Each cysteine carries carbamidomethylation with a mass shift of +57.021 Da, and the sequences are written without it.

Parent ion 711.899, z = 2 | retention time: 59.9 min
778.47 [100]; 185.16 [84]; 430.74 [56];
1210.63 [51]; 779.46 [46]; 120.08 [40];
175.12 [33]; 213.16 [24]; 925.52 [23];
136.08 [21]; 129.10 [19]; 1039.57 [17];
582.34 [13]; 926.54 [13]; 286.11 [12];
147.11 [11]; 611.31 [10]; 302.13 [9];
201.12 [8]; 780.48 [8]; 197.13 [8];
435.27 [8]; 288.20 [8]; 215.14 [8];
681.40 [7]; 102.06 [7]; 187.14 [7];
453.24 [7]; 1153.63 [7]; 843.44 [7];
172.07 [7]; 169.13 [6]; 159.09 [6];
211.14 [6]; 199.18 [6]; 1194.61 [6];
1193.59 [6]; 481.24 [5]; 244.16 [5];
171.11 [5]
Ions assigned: 175.12 y1 +R, 288.20 y2 +I, 435.27 y3 +F, 582.34 y4 +F, 681.40 y5 +V, 778.47 y6 +P, 925.52 y7 +F, 1039.57 y8 +N, 1153.63 y9 +N, 1210.63 y10 +G, 213.16 b2 +LV, 1193.59 y10-NH3, 481.24 b5-NH3, 185.16 a2, 169.13 int PV-CO, 172.07 int GN, 197.13 int PV, 286.11 int GNN, 120.08 immonium F
Candidates, best first:
#1 LVGNNFPVFFIR | almost certain
PTMs: none
Share of listed intensity explained: 63%
Backbone bonds with an ion: 10 of 11
Peptide ends: one end was not made by the enzyme

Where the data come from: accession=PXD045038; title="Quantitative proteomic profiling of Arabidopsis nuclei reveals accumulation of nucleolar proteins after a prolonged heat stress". Organism: Arabidopsis thaliana. Recorded for this sample: strain: Col-0; material: seedling nuclei; time: 15-day-old seedlings; medium: MS medium with 1% sucrose; extract: nuclear protein extract. The protease used was trypsin. The instrument was Q Exactive Plus.